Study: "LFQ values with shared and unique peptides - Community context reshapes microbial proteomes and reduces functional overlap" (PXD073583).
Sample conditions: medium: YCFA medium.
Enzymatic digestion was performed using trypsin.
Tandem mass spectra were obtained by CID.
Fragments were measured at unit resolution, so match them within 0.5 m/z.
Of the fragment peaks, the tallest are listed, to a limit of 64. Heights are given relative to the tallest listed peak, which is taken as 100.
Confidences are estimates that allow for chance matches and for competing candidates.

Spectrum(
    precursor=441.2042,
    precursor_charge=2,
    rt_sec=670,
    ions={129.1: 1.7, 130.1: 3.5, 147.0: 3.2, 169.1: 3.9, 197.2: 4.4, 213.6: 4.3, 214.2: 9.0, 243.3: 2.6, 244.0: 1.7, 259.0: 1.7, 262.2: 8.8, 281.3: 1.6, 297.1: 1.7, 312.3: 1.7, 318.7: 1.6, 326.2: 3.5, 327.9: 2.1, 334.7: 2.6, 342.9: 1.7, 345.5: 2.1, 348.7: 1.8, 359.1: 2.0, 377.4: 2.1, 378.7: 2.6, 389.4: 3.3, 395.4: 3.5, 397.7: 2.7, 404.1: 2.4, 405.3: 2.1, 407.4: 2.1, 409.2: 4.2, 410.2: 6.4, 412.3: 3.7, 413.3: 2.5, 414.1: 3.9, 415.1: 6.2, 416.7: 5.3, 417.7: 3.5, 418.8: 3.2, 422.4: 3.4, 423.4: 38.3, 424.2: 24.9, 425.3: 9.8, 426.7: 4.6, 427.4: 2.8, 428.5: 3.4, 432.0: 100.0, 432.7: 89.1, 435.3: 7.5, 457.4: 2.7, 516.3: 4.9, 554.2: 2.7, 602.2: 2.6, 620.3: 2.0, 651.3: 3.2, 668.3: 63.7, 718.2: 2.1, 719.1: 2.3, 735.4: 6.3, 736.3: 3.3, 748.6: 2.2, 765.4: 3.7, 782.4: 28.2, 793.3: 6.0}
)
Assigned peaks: 197.2 is b2-NH3 | 214.2 is b2 | 262.2 is y2 | 425.3 is y3 | 432.0 is precursor-H2O²⁺ | 651.3 is y5-NH3 | 668.3 is y5 | 735.4 is b6 | 736.3 is b6 M+1 | 765.4 is y6-NH3 | 782.4 is y6
Best candidate: VNNEYDK (prob. 99%)
Theoretical neutral mass: 880.3927 Da
Precursor error: +1.3 ppm